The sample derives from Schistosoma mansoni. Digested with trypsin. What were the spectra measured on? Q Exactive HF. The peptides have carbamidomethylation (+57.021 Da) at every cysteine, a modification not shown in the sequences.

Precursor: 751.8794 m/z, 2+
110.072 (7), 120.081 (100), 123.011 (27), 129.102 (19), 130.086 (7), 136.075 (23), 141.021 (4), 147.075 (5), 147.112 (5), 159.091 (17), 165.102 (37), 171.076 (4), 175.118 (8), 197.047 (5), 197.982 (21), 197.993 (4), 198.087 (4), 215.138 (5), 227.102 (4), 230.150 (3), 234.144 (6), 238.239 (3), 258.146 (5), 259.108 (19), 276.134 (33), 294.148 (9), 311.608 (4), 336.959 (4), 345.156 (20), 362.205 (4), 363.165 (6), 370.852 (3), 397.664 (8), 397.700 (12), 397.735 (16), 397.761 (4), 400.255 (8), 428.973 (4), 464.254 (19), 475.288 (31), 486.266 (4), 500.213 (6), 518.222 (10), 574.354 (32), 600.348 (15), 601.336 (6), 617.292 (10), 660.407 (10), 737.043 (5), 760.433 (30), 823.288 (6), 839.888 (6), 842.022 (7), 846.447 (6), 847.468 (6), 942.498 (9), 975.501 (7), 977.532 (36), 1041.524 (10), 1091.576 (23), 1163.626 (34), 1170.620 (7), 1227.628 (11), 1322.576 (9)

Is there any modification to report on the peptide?
Yes, the peptide is modified: oxidation on M12.

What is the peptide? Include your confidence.
FQSVSTEFLGLM(ox)K
Conf.: 0.99

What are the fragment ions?
- 120.081: Imm-F
- 129.102: y1-18
- 130.086: y1-17
- 147.112: y1
- 230.150: y2-64
- 259.108: b2-17
- 276.134: b2
- 294.148: y2
- 345.156: b3-18
- 363.165: b3
- 400.255: y4-64
- 464.254: y4
- 660.407: y6-64
- 977.532: y9-64
- 1041.524: y9
- 1163.626: y11-64
- 1227.628: y11

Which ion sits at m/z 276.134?
The identity of the m/z 276.134 peak is b2: the first 2 residues (FQ), charge 1+.